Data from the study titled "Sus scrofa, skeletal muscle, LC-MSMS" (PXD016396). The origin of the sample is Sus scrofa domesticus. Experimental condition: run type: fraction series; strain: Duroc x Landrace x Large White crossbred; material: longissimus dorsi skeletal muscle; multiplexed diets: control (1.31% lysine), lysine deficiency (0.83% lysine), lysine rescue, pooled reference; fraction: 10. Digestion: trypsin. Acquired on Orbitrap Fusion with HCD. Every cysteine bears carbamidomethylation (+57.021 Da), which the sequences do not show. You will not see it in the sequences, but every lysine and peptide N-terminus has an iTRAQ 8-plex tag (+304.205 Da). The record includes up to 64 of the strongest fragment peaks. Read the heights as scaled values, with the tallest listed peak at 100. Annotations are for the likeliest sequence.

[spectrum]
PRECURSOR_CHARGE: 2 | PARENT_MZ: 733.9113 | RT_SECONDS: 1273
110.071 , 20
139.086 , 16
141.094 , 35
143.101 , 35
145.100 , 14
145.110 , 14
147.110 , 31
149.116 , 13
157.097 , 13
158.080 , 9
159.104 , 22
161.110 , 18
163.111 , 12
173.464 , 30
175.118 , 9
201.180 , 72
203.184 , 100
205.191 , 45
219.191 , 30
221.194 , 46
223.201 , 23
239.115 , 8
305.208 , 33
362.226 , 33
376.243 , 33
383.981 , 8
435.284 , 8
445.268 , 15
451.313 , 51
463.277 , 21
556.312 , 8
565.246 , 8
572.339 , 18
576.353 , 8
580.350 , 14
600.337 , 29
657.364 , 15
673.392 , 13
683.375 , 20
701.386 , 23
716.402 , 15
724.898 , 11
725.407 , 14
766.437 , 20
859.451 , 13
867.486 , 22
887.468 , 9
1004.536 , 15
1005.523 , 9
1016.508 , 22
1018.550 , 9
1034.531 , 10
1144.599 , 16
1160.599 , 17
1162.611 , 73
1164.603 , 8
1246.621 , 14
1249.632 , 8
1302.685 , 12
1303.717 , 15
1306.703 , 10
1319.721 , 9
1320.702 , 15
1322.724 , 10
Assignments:
451.313 → y1 +K
580.350 → y2 +E
766.437 → y3 +W
867.486 → y4 +T
1004.536 → y5 +H
362.226 → b1 +G
463.277 → b2 +T
600.337 → b3 +H
701.386 → b4 +T
887.468 → b5 +W
1016.508 → b6 +E
445.268 → b2-18
683.375 → b4-18
435.284 → a2
572.339 → a3
673.392 → a4
724.898 → parent-18^2+
725.407 → parent-17^2+
110.071 → immonium H
Interpretation: GTHTWEK [0.99]
Molecular formula: C52[13C]14H103N17[15N]2O18 | Precursor mass error: -4.0 ppm | Matched intensity: 28% | Bonds covered: 6 of 6 | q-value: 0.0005 | Neutral mass: 1465.808 Da